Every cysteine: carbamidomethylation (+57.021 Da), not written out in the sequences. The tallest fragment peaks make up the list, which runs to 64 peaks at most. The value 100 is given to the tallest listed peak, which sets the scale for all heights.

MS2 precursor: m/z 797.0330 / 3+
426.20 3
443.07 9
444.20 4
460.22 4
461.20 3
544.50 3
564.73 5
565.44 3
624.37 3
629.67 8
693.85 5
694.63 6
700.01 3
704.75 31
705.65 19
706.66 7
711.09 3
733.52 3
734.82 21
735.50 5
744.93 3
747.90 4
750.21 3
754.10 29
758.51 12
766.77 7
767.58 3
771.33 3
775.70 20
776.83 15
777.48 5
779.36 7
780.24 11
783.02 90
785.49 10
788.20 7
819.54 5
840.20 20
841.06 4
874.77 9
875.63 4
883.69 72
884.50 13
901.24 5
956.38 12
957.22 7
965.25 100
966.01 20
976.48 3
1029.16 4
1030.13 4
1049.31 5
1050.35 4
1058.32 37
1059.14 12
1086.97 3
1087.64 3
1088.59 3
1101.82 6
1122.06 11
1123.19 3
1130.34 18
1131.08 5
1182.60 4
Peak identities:
- y11^2, 629.67
- y12^2 +E, 693.85
- y13^2 +E, 758.51
- y14^2 +Y, 840.20
- y15^2 +S, 883.69
- y17^2 +WY, 1058.32
- y18^3 +S, 734.82
- y19^2 +G, 1130.34
- y19^3, 754.10
- b5, 624.37
- b19^2, 1122.06
- b4-H2O or y4-H2O, 443.07
- b13-H2O^2 or y7-NH3, 785.49
- y16^2 or b16^2, 965.25
Best candidate: (+43.01)-SGSWYSYEEERLGQGRENAK (probable)
Precursor mass error: +1.7 ppm
Matched intensity: 46%
Bond coverage: 9 of 19
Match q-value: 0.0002
Protein: Protein RecA (recA, P16971)
Residues: 285-304
Species: Bacillus subtilis

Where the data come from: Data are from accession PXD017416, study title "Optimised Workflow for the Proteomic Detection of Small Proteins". Organism(s): Bacillus subtilis subsp. subtilis str. 168. The sample: strain: 168 trp+; material: cells; extract: Lys-C digest; method: LTQ Orbitrap Elite, CID. Fragmentation used: CID. MS2 resolution: low (0.5 m/z tolerance).